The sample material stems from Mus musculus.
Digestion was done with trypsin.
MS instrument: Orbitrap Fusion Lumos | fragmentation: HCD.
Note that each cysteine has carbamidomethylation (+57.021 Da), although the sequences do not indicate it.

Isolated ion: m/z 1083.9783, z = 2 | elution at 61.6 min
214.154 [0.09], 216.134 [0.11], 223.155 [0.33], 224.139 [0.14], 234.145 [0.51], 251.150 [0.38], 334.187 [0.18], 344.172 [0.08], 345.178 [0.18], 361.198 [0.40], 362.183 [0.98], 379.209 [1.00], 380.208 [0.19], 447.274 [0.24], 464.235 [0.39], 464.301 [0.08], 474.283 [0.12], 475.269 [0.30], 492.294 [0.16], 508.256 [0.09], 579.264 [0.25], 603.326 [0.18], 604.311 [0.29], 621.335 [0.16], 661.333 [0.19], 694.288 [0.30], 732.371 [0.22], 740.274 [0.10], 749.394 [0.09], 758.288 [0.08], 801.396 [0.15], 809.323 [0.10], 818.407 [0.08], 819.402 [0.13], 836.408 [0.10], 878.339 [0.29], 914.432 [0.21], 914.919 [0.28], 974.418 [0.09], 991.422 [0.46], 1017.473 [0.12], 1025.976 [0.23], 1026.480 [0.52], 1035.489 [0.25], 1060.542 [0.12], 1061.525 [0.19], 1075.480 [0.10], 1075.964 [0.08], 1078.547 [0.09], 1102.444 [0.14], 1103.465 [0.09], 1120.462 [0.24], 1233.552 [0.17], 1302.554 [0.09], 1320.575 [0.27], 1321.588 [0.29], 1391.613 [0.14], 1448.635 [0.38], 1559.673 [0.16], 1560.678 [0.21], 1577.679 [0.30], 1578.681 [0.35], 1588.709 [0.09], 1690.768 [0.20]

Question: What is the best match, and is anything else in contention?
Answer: QLHIEGASLELS(ph)DDDTESK, secure, 99%

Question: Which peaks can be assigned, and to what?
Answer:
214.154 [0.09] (a2), 216.134 [0.11] (y2-H2O), 223.155 [0.33] (int. LH-CO), 224.139 [0.14] (b2-H2O), 234.145 [0.51] (y2), 251.150 [0.38] (int. LH), 334.187 [0.18] (unknown), 344.172 [0.08] (unknown), 345.178 [0.18] (y3-H2O), 361.198 [0.40] (b3-H2O), 362.183 [0.98] (b3-NH3), 379.209 [1.00] (b3), 380.208 [0.19] (unknown), 447.274 [0.24] (unknown), 464.235 [0.39] (y4), 464.301 [0.08] (a4), 474.283 [0.12] (b4-H2O), 475.269 [0.30] (b4-NH3), 492.294 [0.16] (b4), 508.256 [0.09] (unknown), 579.264 [0.25] (y5), 603.326 [0.18] (b5-H2O), 604.311 [0.29] (b5-NH3), 621.335 [0.16] (b5), 661.333 [0.19] (b6-NH3), 694.288 [0.30] (y6), 732.371 [0.22] (b7-NH3), 740.274 [0.10] (unknown), 749.394 [0.09] (b7), 758.288 [0.08] (unknown), 801.396 [0.15] (unknown), 809.323 [0.10] (y7), 818.407 [0.08] (b8-H2O), 819.402 [0.13] (b8-NH3), 836.408 [0.10] (unknown), 878.339 [0.29] (y8-H3PO4), 914.432 [0.21] (unknown), 914.919 [0.28] (unknown), 974.418 [0.09] (unknown), 991.422 [0.46] (y9-H3PO4), 1017.473 [0.12] (unknown), 1025.976 [0.23] (unknown), 1026.480 [0.52] (unknown), 1035.489 [0.25] (unknown), 1060.542 [0.12] (b10-H2O), 1061.525 [0.19] (b10-NH3), 1075.480 [0.10] (unknown), 1075.964 [0.08] (unknown), 1078.547 [0.09] (b10), 1102.444 [0.14] (unknown), 1103.465 [0.09] (unknown), 1120.462 [0.24] (y10-H3PO4), 1233.552 [0.17] (y11-H3PO4), 1302.554 [0.09] (unknown), 1320.575 [0.27] (y12-H3PO4), 1321.588 [0.29] (y12-H3PO4 isotope), 1391.613 [0.14] (y13-H3PO4), 1448.635 [0.38] (y14-H3PO4), 1559.673 [0.16] (unknown), 1560.678 [0.21] (unknown), 1577.679 [0.30] (y15-H3PO4), 1578.681 [0.35] (y15-H3PO4 isotope), 1588.709 [0.09] (unknown), 1690.768 [0.20] (y16-H3PO4)

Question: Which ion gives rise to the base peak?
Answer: m/z: 379.209 | Ion: b3 | Description: the first 3 residues (QLH), charge 1+